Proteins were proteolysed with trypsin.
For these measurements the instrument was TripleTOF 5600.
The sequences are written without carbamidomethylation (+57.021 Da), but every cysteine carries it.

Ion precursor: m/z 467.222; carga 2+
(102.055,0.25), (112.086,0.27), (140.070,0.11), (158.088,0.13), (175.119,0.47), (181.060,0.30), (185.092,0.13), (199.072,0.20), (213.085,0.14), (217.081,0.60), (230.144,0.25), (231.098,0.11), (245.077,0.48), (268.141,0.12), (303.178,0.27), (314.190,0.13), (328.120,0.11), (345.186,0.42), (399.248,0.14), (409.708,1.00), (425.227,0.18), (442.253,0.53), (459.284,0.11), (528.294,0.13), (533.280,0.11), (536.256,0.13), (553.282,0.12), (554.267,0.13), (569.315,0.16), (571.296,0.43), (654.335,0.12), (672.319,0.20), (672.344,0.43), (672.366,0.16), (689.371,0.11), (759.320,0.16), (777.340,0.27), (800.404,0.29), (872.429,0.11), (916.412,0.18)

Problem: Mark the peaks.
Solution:
E immonium: 102.06
R-NH3 immonium: 112.09
y1+: 175.12
internal-ET-H2O: 213.09
a2+: 217.08
internal-ET: 231.10
b2+: 245.08
y2-NH3+: 314.19
b3-H2O+: 328.12
y5++: 345.19
y6++: 409.71
y3-NH3+: 442.25
y3+: 459.28
y4-NH3+: 571.30
y5-NH3+: 672.34
y5+: 689.37
b6+: 759.32
y6-H2O+: 800.40

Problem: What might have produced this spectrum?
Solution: DETEQRR, probability 95%

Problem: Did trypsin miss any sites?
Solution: Number missed: 1, directly after R6.

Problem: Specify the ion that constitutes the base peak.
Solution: The ion at m/z 409.708 is y6++, corresponding to the last 6 residues (ETEQRR), charge 2+.

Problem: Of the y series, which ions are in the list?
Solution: y1, y3, y5 and y6.